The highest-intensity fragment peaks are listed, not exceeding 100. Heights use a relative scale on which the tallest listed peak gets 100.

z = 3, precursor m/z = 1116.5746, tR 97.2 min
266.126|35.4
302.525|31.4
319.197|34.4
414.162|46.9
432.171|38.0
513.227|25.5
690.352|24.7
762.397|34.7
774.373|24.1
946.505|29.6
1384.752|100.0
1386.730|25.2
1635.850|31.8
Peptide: TGSGEVTAADISAPAGVEVHNPELVIATLNDTAK - tentative
Precursor neutral mass: 3346.702 Da
What each peak is: y(5)-NH3²⁺ = 266.126, y(3) = 319.197, b(5)-H2O = 414.162, b(5) = 432.171, b(6)-H2O = 513.227, y(7) = 762.397, b(9) = 774.373, y(9) = 946.505, y(13) = 1384.752, y(15) = 1635.850

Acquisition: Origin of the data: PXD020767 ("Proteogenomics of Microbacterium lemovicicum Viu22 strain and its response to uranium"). Sample from Microbacterium sp. LEw-1055. Proteins separated by SDS-PAGE, bands sliced and digested with trypsin; peptides analysed by nanoLC-MS/MS on a Q Exactive HF with a 180-min gradient. Recorded for this sample: strain: Viu22. Cleavage enzyme: trypsin. Analysis was carried out on Q Exactive HF.